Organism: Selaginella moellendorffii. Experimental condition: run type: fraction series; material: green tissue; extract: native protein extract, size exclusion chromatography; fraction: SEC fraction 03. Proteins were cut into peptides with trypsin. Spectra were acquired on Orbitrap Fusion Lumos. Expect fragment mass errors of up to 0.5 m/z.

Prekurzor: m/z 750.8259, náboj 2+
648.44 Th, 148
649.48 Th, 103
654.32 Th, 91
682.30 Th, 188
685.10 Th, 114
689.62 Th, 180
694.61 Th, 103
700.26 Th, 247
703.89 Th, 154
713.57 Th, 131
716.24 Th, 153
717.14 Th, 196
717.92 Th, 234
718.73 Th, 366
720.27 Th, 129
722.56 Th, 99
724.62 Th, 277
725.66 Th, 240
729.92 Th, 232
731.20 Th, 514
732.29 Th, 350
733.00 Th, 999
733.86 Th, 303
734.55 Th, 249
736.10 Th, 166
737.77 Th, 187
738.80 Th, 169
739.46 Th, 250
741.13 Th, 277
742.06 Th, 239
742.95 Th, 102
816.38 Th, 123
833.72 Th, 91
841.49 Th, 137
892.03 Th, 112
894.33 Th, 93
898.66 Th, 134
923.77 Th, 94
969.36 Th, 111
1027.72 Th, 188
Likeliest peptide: ESQEESYSASIDR
Probability correct: 90%
Alternative assignments: nothing close
Error: -0.2 ppm; Share of listed intensity explained: 2%; Bonds covered: 1 of 12; Observed mass: 1499.637 Da; Residues the ladder does not order: E1-Y7, S8-R13
Peak labels: 648.44 [y6]